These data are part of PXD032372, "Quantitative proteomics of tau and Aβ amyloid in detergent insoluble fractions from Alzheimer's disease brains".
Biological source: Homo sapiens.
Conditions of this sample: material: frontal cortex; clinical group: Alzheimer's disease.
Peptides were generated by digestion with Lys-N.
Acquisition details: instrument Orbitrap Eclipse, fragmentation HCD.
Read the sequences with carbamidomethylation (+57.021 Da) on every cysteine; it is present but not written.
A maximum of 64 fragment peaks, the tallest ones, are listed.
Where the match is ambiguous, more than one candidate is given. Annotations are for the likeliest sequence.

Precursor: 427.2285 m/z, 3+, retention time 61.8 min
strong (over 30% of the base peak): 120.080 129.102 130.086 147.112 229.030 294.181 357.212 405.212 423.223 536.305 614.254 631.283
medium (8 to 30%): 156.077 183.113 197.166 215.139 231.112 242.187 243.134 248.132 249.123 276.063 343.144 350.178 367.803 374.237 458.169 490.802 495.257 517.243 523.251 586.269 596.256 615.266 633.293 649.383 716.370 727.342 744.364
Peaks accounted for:
mz,ion
147.11,y1
294.18,y2
423.22,y3
536.31,y4
649.38,y5
242.19,b2
357.21,b3
517.24,b4
631.28,b5
744.36,b6
129.10,y1-18
130.09,y1-17
405.21,y3-18
614.25,b5-17
727.34,b6-17
716.37,a6
215.14,int. LE-28
243.13,int. LE
276.06,int. DC
120.08,Imm-F
First choice: KIDCNLLEFK [confident, 99%]
Modifications: only the fixed ones; Molecular formula: C57H94N14O17S; Precursor error: -0.4 ppm; Cleavages seen: 8 of 9; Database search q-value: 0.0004; From protein: V-type proton ATPase subunit C 1 (ATP6V1C1, P21283); Protein positions: 373-382; Observed mass: 1278.664 Da